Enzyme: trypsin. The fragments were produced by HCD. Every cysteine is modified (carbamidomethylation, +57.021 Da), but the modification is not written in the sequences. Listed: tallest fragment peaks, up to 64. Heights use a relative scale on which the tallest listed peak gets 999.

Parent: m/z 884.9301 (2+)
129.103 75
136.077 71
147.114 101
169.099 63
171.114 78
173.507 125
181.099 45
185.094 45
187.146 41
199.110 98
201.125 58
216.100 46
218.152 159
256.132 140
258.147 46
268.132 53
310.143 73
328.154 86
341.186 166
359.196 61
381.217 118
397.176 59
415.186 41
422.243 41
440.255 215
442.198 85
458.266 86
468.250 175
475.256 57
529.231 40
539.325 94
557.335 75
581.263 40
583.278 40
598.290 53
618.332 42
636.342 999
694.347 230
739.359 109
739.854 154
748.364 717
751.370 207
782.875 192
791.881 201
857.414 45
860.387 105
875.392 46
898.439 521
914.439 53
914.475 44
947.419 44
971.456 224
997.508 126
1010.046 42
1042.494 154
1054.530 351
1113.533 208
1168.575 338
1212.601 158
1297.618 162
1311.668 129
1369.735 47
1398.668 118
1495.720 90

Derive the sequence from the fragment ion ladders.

The precursor sits at m/z 884.9301 with charge 2+, so the neutral mass is 1767.846 Da.

y series from the C-terminal end, starting value H2O + H+ (19.018):
y1 147.114: +128.096 = K
y2 218.152: +71.038 = A
y3 381.217: +163.065 = Y
y4 468.250: +87.033 = S
y6 636.342: +168.092 = maybe A + P; order not shown
y7 751.370: +115.028 = D
y8 898.439: +147.069 = F
y9 997.508: +99.069 = V
y10 1054.530: +57.022 = G
y11 1168.575: +114.045 = N
y12 1297.618: +129.043 = E
y13 1398.668: +101.050 = T
y14 1495.720: +97.052 = P
MH+ - last y ion: 273.13 = maybe C(+57.02) + L/I; order not shown

What the steps support is {273.13}PTENGVFD{168.092}SYAK; they leave the rest open.

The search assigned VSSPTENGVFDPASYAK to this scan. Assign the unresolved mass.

The gap of 273.13 is VSS, calculated 273.132.
The gap of 168.092 is PA, calculated 168.090.
Whole peptide: calculated 1767.832 Da, measured 1767.846.

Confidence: firm, 99%
Peak identities:
ion	m/z
y1-H2O	129.103
imm Y	136.077
y1	147.114
b2-H2O	169.099
int(PT-CO)	171.114
int(PT-H2O)	181.099
int(SP)	185.094
int(PT)	199.110
y2-NH3	201.125
y2	218.152
b3-H2O	256.132
int(PTE-H2O)	310.143
int(PTE)	328.154
y3	381.217
int(SPTE)	415.186
int(PTEN)	442.198
y4	468.250
b6-H2O	583.278
int(PTENGV)	598.290
y6-H2O	618.332
y6	636.342
y14-H2O²⁺	739.359
y14-NH3²⁺	739.854
y14²⁺	748.364
y7	751.370
y15-H2O²⁺	782.875
y15²⁺	791.881
y8	898.439
y9	997.508
y10	1054.530
y11	1168.575
y12	1297.618
y13	1398.668
y14	1495.720